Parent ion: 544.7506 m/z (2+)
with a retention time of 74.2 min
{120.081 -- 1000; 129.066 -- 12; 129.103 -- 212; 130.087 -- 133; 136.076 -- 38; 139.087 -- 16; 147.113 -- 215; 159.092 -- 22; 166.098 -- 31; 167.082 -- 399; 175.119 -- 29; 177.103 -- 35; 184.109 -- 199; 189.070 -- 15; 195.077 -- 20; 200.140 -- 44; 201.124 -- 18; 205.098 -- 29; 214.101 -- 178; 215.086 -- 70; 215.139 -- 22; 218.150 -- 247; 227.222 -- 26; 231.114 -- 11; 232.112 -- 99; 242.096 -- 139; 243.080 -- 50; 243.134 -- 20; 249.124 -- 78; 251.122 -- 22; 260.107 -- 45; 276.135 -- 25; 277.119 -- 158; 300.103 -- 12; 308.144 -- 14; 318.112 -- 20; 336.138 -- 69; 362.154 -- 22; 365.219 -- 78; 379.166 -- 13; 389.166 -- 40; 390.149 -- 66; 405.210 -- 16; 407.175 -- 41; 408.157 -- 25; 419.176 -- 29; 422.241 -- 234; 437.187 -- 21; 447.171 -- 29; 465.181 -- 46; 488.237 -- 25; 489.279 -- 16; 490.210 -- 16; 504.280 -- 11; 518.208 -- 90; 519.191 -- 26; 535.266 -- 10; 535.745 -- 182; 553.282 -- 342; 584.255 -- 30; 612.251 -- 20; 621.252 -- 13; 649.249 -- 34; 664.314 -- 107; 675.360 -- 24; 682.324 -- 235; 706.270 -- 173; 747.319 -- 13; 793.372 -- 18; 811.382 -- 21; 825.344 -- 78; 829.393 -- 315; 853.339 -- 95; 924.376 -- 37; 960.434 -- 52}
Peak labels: y1 +K = 147.113, y2 +A = 218.150, y3 +F = 365.219, y4 +G = 422.241, y5 +M = 553.282, y6 +E = 682.324, y7 +F = 829.393, y8 +M = 960.434, b2 +QM = 260.107, b3 +F = 407.175, y1-H2O = 129.103, y1-NH3 = 130.087, y2-H2O = 200.140, y2-NH3 = 201.124, y4-NH3 = 405.210, y6-H2O = 664.314, y7-H2O = 811.382, b2-H2O = 242.096, b2-NH3 = 243.080, b3-H2O = 389.166, b3-NH3 = 390.149, b4-H2O = 518.208, b4-NH3 = 519.191, b5-H2O = 649.249, b6-H2O = 706.270, b7-H2O = 853.339, b8-H2O = 924.376, a2 = 232.112, precursor-H2O++ = 535.745, internal GF-CO = 177.103, internal MG = 189.070, internal GF = 205.098, internal FE-CO = 249.124, internal GFA = 276.135, internal FE = 277.119, internal EMG-H2O = 300.103, internal EMG = 318.112, internal MGF = 336.138, internal MFE = 408.157, internal FEMG = 465.181, imm(F) = 120.081
Possible peptides:
1. QMFEMGFAK, probability 99%
Modified residues: none
Calculated monoisotopic mass: 1087.4831 Da
Precursor error: +3.3 ppm
Matched intensity: 76%
Backbone bonds with an ion: 8 of 8
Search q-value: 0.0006
Precursor neutral mass: 1087.487 Da
Order not shown by the fragments: none

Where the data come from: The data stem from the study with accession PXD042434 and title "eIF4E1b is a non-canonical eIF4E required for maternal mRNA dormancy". The sample derives from Danio rerio. Peptides were produced with trypsin as the protease. Precursor fragmentation: HCD.